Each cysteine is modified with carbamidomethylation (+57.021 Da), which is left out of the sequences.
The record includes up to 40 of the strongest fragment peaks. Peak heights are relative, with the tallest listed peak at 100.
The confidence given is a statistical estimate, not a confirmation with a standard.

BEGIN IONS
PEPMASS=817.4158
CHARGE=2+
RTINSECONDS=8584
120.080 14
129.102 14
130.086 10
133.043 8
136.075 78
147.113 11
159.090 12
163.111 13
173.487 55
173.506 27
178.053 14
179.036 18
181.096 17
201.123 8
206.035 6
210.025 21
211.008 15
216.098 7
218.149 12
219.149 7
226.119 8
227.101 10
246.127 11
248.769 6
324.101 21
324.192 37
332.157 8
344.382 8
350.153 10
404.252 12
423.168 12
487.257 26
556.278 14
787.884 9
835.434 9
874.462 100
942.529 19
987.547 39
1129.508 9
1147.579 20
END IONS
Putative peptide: (-17.03)-QIVYCIGGENLSVAK
Match confidence: very high, 99%
Modifications: cyclisation to pyroglutamate on the N-terminus | Molecular formula: C72H116N18O23S | Monoisotopic mass: 1632.8181 Da | Precursor mass error: -0.7 ppm | Matched intensity: 54% | Bonds covered: 7 of 14 | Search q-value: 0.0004 | Protein match: 26S proteasome non-ATPase regulatory subunit 5 (Psmd5, Q8BJY1) | Location: 129-143 | Neutral mass: 1632.817 Da
Marked peaks: 147.11 -> y1, 218.15 -> y2, 404.25 -> y4, 874.46 -> y9, 987.55 -> y10, 1147.58 -> y11, 324.19 -> b3, 487.26 -> b4, 129.10 -> y1-H2O, 130.09 -> y1-NH3, 201.12 -> y2-NH3, 324.10 -> int(YC), 423.17 -> int(VYC), 133.04 -> imm(C(cam)), 136.08 -> imm(Y)

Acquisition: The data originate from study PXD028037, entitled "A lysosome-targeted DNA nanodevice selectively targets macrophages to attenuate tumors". This one is from Mus musculus. The proteins underwent trypsin digestion. MS2 spectra: HCD, acquired on Orbitrap Fusion Lumos.